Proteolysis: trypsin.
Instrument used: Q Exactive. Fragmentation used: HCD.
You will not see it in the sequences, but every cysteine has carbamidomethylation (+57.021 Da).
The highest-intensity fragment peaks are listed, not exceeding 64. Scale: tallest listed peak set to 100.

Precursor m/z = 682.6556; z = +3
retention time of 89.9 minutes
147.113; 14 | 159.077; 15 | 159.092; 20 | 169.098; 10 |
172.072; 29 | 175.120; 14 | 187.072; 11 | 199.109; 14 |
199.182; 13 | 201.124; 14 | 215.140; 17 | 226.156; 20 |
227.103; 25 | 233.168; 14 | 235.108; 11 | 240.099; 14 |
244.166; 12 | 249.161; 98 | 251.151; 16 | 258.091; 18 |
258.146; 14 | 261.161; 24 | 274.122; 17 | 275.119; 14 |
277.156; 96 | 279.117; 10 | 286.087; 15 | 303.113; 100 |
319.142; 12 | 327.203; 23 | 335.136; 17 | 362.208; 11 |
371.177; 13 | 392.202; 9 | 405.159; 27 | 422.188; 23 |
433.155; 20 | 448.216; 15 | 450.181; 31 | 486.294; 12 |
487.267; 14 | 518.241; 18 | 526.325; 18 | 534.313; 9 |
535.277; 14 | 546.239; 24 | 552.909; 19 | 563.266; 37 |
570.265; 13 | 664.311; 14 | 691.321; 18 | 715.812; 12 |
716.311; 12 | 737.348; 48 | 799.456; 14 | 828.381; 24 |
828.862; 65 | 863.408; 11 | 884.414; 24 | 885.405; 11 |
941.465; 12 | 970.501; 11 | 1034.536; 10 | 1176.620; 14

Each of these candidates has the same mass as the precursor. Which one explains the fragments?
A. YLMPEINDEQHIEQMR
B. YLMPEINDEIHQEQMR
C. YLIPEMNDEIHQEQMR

The answer is C, YLIPEMNDEIHQEQMR. Per candidate, the matched b and y ions number 5 for A, 7 for B and 9 for C.

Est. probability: 0.99
Peaks accounted for:
249.161 a2
277.156 b2
828.862 y13²⁺
563.266 y4
546.239 y4-NH3
828.381 y6
552.909 y13³⁺
691.321 y5
175.120 y1
716.311 y11²⁺ iso1
941.465 y7
715.812 y11²⁺
885.405 y14²⁺